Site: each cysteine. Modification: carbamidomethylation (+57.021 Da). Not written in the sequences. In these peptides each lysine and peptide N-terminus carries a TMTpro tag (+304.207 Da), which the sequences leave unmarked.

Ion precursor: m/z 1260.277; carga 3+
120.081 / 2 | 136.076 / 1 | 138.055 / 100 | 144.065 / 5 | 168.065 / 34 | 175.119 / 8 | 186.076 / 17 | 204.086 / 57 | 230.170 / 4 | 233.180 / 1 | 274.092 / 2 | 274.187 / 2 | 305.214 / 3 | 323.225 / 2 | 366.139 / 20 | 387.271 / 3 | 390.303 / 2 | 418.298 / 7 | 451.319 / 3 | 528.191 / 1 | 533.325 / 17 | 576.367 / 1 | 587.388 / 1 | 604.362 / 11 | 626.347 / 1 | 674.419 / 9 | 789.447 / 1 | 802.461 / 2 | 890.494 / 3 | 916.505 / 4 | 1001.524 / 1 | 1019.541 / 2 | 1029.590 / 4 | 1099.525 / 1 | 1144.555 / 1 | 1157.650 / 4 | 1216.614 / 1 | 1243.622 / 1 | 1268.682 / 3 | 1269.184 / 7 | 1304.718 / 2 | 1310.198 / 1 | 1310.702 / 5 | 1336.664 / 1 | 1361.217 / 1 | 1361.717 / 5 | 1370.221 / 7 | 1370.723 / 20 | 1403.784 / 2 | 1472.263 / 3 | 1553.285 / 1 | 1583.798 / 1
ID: LDAPTNLQFVNETDSTVLVR carrying about 1241 Da of N-glycan of unsettled composition, taking the precursor as the M+1 isotope peak (highly likely)
Peaks accounted for:
ion	m/z
immonium F	120.081
oxonium HexNAc fragment	138.055
oxonium HexNAc fragment	144.065
oxonium HexNAc-2H2O	168.065
y1	175.119
oxonium HexNAc-H2O	186.076
oxonium HexNAc	204.086
y2	274.187
intact tag	305.214
oxonium HexHexNAc	366.139
y3	387.271
a1	390.303
b1	418.298
oxonium Hex2HexNAc	528.191
b2	533.325
a3	576.367
y5	587.388
b3	604.362
y6	674.419
y7	789.447
b5	802.461
y8	890.494
b6	916.505
y9-H2O	1001.524
y9	1019.541
b7	1029.590
b8	1157.650
Y0++	1268.682
Y0++ isotope	1269.184
b9	1304.718
Y1++	1370.221
Y1++ isotope	1370.723
b10	1403.784

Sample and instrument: This one is from Homo sapiens. Protein cleavage by trypsin. Precursors were fragmented using HCD; instrument: Orbitrap Exploris 480.